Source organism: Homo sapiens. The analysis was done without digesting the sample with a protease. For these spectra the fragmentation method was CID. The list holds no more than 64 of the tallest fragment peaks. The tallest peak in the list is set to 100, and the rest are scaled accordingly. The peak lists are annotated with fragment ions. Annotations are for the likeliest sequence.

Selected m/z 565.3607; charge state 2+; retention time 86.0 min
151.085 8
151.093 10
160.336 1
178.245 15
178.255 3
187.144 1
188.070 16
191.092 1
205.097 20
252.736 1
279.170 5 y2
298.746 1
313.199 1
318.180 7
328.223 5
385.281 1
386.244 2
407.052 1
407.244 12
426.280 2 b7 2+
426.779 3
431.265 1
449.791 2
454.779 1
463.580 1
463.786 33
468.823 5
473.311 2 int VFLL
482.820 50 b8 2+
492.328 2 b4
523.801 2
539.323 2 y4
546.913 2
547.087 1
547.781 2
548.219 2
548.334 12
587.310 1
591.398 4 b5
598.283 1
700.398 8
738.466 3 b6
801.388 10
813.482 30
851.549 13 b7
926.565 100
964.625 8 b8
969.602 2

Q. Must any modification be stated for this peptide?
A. No, none to report.

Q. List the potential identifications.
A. KLLHVFLLF
Confidence: probable, 90%
Other possibilities: HILKVLFLF [outside chance, 10%]